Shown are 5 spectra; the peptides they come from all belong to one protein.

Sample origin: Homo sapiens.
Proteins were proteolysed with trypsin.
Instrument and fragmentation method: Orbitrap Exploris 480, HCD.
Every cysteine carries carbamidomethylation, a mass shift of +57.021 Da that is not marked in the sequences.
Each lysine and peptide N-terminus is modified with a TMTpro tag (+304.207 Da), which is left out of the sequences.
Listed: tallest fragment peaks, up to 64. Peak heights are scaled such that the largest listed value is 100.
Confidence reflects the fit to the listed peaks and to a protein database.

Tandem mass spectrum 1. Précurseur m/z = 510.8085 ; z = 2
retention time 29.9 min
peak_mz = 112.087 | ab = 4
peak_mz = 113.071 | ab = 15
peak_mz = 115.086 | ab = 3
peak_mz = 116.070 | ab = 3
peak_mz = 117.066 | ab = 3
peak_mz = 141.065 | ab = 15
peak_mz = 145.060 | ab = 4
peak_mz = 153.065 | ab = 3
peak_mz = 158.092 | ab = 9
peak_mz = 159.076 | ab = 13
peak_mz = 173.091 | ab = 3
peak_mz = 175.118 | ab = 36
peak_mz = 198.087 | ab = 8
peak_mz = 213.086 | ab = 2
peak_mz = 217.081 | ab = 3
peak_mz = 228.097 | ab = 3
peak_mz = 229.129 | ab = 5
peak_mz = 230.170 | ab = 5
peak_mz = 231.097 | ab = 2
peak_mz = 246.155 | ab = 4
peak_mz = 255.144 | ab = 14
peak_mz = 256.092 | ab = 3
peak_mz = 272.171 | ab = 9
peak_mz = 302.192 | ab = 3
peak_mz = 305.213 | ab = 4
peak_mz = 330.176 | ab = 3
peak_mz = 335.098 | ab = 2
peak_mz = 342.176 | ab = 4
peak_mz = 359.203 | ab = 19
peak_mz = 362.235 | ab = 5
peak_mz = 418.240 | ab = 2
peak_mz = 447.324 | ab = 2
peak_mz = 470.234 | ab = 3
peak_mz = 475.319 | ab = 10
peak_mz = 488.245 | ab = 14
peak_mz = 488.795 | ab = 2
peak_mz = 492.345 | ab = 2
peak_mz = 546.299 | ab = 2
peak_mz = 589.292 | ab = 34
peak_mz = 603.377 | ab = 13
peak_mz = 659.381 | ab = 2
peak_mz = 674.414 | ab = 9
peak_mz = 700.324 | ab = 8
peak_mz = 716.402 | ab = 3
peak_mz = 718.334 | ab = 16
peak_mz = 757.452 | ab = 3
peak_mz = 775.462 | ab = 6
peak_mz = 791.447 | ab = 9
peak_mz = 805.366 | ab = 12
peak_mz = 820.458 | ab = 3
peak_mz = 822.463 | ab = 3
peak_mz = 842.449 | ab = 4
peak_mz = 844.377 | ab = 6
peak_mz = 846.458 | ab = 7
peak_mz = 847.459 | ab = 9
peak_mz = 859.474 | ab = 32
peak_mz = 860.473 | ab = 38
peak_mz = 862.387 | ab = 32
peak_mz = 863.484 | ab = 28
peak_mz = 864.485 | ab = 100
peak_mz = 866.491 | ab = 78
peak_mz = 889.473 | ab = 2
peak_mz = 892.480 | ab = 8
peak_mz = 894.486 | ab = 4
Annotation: 175.118 y1 +R | 246.155 y2 +A | 418.240 y4 +AT | 546.299 y5 +Q | 659.381 y6 +L | 362.235 b1 +G | 475.319 b2 +L | 603.377 b3 +Q | 674.414 b4 +A | 775.462 b5 +T | 158.092 y1-NH3 | 229.129 y2-NH3 | 330.176 y3-NH3 | 757.452 b5-H2O | 447.324 a2 | 112.087 imm(R-NH3) | 305.213 tag ion
Leading candidate: GLQATAR (99%)

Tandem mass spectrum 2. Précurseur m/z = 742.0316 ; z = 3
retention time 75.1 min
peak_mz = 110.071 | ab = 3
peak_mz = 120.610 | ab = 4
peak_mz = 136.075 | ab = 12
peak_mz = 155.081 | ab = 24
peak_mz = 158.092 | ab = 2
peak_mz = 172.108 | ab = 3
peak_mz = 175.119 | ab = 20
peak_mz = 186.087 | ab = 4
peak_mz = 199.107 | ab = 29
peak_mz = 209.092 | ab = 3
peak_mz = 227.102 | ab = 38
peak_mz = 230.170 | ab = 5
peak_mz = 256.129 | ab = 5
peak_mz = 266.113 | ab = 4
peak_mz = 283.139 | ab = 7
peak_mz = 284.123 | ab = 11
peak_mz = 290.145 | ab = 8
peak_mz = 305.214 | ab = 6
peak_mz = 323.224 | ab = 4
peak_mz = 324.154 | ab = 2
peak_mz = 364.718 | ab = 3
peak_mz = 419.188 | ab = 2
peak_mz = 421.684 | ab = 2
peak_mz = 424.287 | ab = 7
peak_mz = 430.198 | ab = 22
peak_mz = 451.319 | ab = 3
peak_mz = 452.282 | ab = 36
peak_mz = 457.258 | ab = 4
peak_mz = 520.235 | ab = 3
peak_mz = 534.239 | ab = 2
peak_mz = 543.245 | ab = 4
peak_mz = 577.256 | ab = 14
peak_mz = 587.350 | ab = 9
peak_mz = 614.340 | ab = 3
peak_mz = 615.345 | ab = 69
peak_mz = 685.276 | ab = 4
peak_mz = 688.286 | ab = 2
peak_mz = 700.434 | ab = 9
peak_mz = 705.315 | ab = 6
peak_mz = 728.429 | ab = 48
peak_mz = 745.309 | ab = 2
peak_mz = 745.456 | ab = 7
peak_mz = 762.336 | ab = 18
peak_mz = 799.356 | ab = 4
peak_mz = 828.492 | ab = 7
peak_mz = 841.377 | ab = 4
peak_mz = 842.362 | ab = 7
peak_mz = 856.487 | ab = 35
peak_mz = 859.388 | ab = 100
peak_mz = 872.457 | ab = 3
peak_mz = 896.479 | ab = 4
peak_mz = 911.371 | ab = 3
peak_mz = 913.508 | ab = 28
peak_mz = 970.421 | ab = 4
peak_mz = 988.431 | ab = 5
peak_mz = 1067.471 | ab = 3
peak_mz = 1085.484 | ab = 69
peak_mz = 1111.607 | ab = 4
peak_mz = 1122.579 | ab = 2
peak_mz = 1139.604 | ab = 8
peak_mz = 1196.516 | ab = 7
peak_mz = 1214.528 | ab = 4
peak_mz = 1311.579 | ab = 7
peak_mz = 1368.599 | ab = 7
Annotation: 175.119 y1 +R | 290.145 y2 +D | 419.188 y3 +E | 520.235 y4 +T | 577.256 y5 +G | 705.315 y6 +Q | 762.336 y7 +G | 859.388 y8 +P | 430.198 y8++ | 988.431 y9 +E | 1085.484 y10 +P | 543.245 y10++ | 1214.528 y11 +E | 1311.579 y12 +P | 1368.599 y13 +G | 452.282 b1 +F | 615.345 b2 +Y | 728.429 b3 +L | 856.487 b4 +Q | 913.508 b5 +G | 1139.604 b7 +PE | 158.092 y1-NH3 | 688.286 y6-NH3 | 745.309 y7-NH3 | 841.377 y8-H2O | 842.362 y8-NH3 | 421.684 y8-NH3++ | 970.421 y9-H2O | 1067.471 y10-H2O | 534.239 y10-H2O++ | 1196.516 y11-H2O | 896.479 b5-NH3 | 1122.579 b7-NH3 | 424.287 a1 | 587.350 a2 | 700.434 a3 | 828.492 a4 | 1111.607 a7 | 155.081 int. GP | 186.087 int. QG | 199.107 int. PE-CO | 209.092 int. PE-H2O | 227.102 int. PE | 266.113 int. GPE-H2O | 283.139 int. QGP | 284.123 int. GPE | 324.154 int. PEP | 136.075 imm(Y) | 305.214 tag ion
Leading candidate: FYLQGPEPEPGQGTEDR (99%)

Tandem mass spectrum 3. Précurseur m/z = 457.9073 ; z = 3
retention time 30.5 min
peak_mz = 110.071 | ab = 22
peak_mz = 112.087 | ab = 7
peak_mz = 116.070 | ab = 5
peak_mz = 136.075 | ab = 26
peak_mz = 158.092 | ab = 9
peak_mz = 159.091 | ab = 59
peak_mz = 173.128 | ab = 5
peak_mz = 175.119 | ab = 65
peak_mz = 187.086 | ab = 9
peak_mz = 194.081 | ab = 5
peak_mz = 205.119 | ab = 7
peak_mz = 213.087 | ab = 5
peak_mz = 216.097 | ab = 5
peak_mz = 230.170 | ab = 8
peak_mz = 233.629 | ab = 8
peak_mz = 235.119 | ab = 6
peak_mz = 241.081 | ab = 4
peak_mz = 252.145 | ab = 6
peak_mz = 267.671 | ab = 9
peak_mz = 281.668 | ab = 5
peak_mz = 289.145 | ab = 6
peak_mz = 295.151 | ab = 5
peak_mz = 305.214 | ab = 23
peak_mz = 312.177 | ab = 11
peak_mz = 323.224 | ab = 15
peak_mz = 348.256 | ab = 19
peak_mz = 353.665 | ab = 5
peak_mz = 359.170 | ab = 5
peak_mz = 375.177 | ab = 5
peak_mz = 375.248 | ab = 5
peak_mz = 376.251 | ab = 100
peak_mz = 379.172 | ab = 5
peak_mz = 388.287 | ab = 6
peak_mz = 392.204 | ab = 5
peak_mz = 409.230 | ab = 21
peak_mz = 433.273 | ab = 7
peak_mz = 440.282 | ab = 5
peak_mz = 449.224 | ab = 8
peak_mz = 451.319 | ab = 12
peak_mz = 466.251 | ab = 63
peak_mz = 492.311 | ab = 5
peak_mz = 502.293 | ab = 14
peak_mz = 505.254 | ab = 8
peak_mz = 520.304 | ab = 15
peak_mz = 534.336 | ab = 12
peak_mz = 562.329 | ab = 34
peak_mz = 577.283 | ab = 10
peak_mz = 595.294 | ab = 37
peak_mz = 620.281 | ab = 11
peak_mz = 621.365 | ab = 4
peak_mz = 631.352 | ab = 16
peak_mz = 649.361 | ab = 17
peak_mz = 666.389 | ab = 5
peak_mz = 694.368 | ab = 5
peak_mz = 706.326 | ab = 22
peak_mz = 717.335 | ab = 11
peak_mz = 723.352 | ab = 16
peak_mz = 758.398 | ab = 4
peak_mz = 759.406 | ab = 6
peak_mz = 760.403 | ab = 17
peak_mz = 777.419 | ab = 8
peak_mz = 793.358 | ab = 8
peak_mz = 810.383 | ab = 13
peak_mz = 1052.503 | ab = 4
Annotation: 175.119 y1 +R | 312.177 y2 +H | 409.230 y3 +P | 205.119 y3++ | 466.251 y4 +G | 233.629 y4++ | 595.294 y5 +E | 723.352 y6 +Q | 810.383 y7 +S | 376.251 b1 +A | 562.329 b2 +W | 649.361 b3 +S | 777.419 b4 +Q | 158.092 y1-NH3 | 295.151 y2-NH3 | 392.204 y3-NH3 | 449.224 y4-NH3 | 577.283 y5-H2O | 289.145 y5-H2O++ | 706.326 y6-NH3 | 353.665 y6-NH3++ | 793.358 y7-NH3 | 631.352 b3-H2O | 759.406 b4-H2O | 348.256 a1 | 534.336 a2 | 621.365 a3 | 216.097 int. SQ | 235.119 int. PH | 110.071 imm(H) | 112.087 imm(R-NH3) | 159.091 imm(W) | 305.214 tag ion
Leading candidate: AWSQEGPHR (99%)

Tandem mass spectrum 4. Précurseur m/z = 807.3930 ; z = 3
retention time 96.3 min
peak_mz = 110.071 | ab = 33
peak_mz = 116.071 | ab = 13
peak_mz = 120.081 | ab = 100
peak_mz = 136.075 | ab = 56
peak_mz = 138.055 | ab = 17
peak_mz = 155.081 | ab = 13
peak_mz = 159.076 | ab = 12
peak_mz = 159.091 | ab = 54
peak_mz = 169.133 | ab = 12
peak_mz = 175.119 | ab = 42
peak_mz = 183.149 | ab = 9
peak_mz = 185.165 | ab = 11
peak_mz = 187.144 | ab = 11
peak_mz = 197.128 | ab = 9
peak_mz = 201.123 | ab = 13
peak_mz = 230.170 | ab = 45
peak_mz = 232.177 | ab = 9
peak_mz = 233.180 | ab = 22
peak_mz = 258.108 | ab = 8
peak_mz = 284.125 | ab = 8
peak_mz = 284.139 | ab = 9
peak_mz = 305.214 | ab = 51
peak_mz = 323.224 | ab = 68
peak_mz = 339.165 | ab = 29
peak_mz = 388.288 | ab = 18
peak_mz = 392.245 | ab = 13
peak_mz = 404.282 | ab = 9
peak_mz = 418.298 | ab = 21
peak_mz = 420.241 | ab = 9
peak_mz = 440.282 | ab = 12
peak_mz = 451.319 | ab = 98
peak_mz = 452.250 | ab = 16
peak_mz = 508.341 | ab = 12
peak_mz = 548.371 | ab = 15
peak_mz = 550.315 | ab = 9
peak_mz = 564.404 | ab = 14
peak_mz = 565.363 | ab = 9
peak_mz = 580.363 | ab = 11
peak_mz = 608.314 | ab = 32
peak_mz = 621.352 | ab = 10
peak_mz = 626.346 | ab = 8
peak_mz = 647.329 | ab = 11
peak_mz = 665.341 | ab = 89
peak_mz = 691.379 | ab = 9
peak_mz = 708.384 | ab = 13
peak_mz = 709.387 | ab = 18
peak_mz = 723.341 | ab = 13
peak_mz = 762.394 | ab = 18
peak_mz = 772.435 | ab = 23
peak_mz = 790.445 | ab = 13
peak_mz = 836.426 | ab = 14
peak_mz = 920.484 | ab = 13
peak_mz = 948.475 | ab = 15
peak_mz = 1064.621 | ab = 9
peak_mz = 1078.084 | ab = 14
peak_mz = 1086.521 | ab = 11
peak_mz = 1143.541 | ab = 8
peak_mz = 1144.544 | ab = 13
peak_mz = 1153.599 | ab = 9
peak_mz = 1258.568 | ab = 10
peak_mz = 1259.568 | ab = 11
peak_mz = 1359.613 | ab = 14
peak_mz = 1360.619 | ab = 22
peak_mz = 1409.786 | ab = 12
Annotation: 175.119 y1 +R | 608.314 y6 | 723.341 y7 +D | 836.426 y8 +L | 1086.521 y10 +SY | 1143.541 y11 +G | 1258.568 y12 +D | 1359.613 y13 +T | 392.245 b1 +S | 550.315 b3 +TG | 665.341 b4 +D | 762.394 b5 +P | 948.475 b6 +W | 647.329 b4-H2O | 920.484 a6 | 120.081 imm(F) | 136.075 imm(Y) | 159.091 imm(W) | 305.214 tag ion | 1259.568 y12 M+1 | 1360.619 y13 M+1
Leading candidate: STGDPWLTDGSYLDGTGFAR (99%)

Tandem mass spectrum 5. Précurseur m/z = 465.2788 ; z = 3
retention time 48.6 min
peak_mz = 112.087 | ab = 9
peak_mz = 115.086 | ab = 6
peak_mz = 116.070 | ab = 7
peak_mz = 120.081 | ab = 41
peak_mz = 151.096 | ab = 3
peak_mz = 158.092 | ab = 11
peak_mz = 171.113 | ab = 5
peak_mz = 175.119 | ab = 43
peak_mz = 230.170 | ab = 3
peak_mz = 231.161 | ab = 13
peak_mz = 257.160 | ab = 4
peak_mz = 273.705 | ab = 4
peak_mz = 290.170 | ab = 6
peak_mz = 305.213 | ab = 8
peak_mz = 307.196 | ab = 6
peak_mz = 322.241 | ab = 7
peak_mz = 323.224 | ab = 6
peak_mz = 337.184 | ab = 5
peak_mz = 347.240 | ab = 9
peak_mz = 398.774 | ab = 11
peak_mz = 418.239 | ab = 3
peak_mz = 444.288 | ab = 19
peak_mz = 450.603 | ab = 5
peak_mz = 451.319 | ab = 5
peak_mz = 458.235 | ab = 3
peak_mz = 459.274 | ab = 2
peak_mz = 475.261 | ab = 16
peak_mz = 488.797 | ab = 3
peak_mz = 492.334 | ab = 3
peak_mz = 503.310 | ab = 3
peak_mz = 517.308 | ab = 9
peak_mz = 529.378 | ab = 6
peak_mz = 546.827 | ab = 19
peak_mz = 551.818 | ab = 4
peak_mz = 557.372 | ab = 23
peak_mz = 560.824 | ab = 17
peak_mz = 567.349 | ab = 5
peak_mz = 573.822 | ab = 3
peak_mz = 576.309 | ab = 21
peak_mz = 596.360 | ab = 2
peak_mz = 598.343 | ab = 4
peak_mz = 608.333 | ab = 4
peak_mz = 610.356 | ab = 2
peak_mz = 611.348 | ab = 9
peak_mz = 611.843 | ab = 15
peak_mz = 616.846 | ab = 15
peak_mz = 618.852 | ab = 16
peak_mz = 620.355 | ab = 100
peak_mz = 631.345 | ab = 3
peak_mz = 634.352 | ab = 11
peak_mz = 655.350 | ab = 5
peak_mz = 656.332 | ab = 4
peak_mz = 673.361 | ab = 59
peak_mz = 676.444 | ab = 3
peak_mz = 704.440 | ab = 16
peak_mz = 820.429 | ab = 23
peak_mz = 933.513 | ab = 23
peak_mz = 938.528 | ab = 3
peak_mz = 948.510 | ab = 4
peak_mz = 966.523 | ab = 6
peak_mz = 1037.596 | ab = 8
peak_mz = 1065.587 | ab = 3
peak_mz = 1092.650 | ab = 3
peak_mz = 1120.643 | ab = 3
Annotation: 175.119 y1 +R | 418.239 y4 +GSV | 475.261 y5 +G | 576.309 y6 +T | 673.361 y7 +P | 337.184 y7++ | 820.429 y8 +F | 933.513 y9 +L | 231.161 b1++ +R | 488.797 b6++ | 517.308 b7++ +G | 1120.643 b8 +S | 560.824 b8++ | 610.356 b9++ +V | 158.092 y1-NH3 | 257.160 y2-NH3 | 458.235 y5-NH3 | 655.350 y7-H2O | 656.332 y7-NH3 | 557.372 b2-NH3 | 704.440 b3-NH3 | 551.818 b8-H2O++ | 1092.650 a8 | 459.274 precursor-H2O+++ | 112.087 imm(R-NH3) | 120.081 imm(F) | 305.213 tag ion
Leading candidate: RLFPTGGSVR (99%)

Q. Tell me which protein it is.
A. Laminin subunit alpha-5 (LAMA5, O15230).